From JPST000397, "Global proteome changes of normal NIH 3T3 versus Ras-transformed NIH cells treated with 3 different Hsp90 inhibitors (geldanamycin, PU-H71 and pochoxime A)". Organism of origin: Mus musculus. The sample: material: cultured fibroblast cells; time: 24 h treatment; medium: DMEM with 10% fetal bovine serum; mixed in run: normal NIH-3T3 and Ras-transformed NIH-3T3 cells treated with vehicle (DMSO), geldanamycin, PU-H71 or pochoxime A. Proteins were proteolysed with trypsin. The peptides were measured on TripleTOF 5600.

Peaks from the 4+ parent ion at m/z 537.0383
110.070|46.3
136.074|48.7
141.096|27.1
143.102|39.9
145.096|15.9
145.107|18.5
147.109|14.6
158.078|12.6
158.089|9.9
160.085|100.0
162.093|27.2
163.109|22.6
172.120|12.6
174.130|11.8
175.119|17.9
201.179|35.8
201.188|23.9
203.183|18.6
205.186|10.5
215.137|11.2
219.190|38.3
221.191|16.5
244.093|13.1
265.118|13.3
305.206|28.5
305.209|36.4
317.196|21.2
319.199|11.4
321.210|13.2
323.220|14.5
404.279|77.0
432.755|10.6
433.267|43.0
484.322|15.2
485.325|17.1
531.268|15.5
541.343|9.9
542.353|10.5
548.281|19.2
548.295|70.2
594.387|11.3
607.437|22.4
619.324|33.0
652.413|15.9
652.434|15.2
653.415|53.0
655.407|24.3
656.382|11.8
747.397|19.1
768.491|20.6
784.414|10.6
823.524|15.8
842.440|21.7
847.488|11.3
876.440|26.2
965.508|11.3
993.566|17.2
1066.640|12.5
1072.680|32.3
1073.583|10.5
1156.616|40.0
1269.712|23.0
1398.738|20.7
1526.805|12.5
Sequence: (+304.21)-QDAQELYEAGEK(+304.21)R
Conf.: confident, 99%
PTMs: an iTRAQ 8-plex tag on the N-terminus and an iTRAQ 8-plex tag on K12; Formula: C78[13C]14H149N25[15N]2O31; Precursor mass error: -3.8 ppm; Matched intensity: 29%; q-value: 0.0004; Source protein: Annexin A4 (Anxa4, P97429); Protein's organism: Mus musculus
Fragment assignments:
- 136.07: immonium Y
- 175.12: y1
- 305.21: whole tag
- 432.76: y5^2
- 433.27: b1
- 531.27: b2-17
- 548.30: b2
- 619.32: b3
- 747.40: b4
- 847.49: y5-17
- 876.44: b5
- 993.57: y6
- 1156.62: y7
- 1269.71: y8
- 1398.74: y9
- 1526.81: y10